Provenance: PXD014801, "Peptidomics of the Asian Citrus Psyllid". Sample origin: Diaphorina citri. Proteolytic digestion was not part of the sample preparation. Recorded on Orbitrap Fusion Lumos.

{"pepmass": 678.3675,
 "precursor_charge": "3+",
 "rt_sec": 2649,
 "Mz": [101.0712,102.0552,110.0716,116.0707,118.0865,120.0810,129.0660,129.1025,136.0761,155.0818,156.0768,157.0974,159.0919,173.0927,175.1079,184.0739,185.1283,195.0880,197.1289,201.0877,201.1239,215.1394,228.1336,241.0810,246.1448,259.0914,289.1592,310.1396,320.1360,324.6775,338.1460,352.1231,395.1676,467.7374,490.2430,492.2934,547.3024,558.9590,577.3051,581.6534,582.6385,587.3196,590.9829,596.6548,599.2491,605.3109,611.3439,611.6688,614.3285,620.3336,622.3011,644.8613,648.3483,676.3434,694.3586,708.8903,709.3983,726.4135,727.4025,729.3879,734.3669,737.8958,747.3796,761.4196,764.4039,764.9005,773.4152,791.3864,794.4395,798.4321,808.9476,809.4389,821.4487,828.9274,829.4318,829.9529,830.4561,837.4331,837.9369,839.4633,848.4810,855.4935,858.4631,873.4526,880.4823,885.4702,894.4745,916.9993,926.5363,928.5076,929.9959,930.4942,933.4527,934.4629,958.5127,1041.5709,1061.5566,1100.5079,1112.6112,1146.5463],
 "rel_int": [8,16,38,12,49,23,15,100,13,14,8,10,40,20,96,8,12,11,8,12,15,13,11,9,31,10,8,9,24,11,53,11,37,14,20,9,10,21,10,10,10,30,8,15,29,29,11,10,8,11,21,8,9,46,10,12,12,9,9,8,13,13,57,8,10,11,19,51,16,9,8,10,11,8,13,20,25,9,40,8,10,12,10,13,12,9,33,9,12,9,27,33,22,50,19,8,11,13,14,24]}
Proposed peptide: AEHGPLAAWKKVQEELAGV, probability 99%
Modified residues: none | Formula: C92H145N25O27 | Calculated mass: 2032.0742 Da | Protein match: Large ribosomal subunit protein uL16 (LOC103508448, A0A3Q0IWT8) | Residues: 207-225 | Taxon: Diaphorina citri | Precursor neutral mass: 2032.081 Da | Order taken from the database: A1-E2, P5-L6, K11-V12
Labelled peaks:
118.0865	y1
175.1079	y2
246.1448	y3
848.4810	y16²⁺
916.9993	y17²⁺
611.6688	y17³⁺
201.0877	b2
338.1460	b3
395.1676	b4
605.3109	b6
676.3434	b7
747.3796	b8
933.4527	b9
1061.5566	b10
644.8613	b12²⁺
708.8903	b13²⁺
773.4152	b14²⁺
837.9369	b15²⁺
894.4745	b16²⁺
929.9959	b17²⁺
958.5127	b18²⁺
157.0974	y2-H2O
228.1336	y3-H2O
839.4633	y16-H2O²⁺
320.1360	b3-H2O
764.4039	b14-H2O²⁺
764.9005	b14-NH3²⁺
828.9274	b15-H2O²⁺
829.4318	b15-NH3²⁺
885.4702	b16-H2O²⁺
173.0927	a2
648.3483	a7
129.0660	AG internal
155.0818	GP internal
185.1283	LA internal
195.0880	HG internal
241.0810	EE-H2O internal
259.0914	EE internal
101.0712	imm. Q
102.0552	imm. E
110.0716	imm. H
159.0919	imm. W
709.3983	b13²⁺ 13C
930.4942	b17²⁺ 13C